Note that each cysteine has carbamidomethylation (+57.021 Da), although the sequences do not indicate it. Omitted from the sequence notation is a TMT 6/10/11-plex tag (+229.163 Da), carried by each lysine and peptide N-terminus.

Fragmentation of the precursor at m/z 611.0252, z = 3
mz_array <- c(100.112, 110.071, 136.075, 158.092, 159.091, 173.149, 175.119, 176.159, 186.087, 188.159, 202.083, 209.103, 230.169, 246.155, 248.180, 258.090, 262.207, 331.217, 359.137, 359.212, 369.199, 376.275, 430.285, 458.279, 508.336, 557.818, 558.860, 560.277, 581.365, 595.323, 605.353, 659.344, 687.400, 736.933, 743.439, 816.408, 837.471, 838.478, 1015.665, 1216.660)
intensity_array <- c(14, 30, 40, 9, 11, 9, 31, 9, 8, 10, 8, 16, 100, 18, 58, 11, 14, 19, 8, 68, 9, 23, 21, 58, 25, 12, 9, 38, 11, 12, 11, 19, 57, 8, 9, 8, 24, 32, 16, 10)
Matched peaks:
y1: 376.275
y5: 1015.665
y5++: 508.336
y6++: 558.860
y8++: 687.400
y9++: 736.933
b1: 359.212
b2: 458.279
b5: 816.408
a1: 331.217
a2: 430.285
precursor-NH3+++: 605.353
int(PCT): 359.137
cleaved tag: 230.169
Suggested sequence: EVPCTPANKK [0.99]
Modified residues: only the fixed ones
Share of listed intensity explained: 48%
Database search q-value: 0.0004
Order not shown by the fragments: P3-C4, P6-K9

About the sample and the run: Derived from Mus musculus. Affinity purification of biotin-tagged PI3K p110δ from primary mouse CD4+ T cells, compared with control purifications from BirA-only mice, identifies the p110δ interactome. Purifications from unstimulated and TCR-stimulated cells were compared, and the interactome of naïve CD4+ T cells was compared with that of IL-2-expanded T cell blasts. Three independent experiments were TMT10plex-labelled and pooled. Proteolysis was carried out with trypsin. The mass spectrometer used was Q Exactive Plus, with HCD as the fragmentation method.